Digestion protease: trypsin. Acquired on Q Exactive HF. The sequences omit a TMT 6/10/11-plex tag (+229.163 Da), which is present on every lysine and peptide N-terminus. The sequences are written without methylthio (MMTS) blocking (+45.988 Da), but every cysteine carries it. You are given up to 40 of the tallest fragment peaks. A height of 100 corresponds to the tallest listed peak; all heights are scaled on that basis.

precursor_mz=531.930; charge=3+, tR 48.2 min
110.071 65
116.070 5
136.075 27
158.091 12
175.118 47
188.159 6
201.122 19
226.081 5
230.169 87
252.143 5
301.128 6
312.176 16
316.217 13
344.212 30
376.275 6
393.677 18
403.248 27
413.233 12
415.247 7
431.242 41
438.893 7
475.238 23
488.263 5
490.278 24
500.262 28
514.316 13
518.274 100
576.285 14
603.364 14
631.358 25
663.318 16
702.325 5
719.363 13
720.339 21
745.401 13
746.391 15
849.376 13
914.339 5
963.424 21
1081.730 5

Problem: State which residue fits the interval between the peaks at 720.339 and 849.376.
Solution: It works out to 129.037, which fits glutamate (E) (residue mass 129.043).

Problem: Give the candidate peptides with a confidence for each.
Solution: NSSINEGSTYHR, probability 99%

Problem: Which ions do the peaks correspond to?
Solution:
H immonium 110.07
Y immonium 136.08
y1-NH3 158.09
y1 175.12
internal SI 201.12
tag ion 230.17
internal YH 301.13
y2 312.18
a1 316.22
b1 344.21
a2 403.25
b2-H2O 413.23
b2 431.24
y3 475.24
a3 490.28
b3-H2O 500.26
b3 518.27
y4 576.29
a4 603.36
b4 631.36
y5 663.32
y6-H2O 702.33
y6 720.34
b5 745.40
y7 849.38
y8 963.42

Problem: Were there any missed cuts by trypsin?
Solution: None.

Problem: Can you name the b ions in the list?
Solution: b1, b2, b3, b4 and b5.